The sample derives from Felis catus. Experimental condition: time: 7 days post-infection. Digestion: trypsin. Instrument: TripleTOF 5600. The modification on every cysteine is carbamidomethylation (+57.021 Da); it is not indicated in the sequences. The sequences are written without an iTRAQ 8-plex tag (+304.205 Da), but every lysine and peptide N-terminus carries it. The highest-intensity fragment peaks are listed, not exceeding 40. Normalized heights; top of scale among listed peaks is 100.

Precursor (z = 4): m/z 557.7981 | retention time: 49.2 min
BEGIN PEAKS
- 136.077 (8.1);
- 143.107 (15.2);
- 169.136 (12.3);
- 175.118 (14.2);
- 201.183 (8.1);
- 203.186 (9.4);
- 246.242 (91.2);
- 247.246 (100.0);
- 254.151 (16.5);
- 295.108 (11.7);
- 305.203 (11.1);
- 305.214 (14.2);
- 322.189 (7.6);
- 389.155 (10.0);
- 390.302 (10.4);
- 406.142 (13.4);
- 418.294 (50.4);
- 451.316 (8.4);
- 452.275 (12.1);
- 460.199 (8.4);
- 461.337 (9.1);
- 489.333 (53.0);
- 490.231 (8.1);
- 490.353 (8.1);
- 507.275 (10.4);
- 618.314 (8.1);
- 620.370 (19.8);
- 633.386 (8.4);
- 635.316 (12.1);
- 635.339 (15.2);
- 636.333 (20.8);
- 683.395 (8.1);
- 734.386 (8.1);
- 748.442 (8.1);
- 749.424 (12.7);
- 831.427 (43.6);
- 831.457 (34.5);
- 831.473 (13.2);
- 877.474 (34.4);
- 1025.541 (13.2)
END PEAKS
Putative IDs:
#1 LAMQEFM(+15.99)ILPVGAANFR, 0.99
Monoisotopic mass: 2227.1800 Da; Cleavages seen: 11 of 16; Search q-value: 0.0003; Observed mass: 2227.163 Da; Order not shown by the fragments: F6-L9, G12-A13, A14-N15
Peak annotations: b2 = 489.33; b1 = 418.29; y8 = 831.46; b5 = 877.47; b3 = 620.37; internal-PVG = 254.15; y1 = 175.12; whole tag = 305.21; y6 = 635.32; a1 = 390.30; y4 = 507.28; a2 = 461.34; y7 = 734.39; b4 = 748.44; y2 = 322.19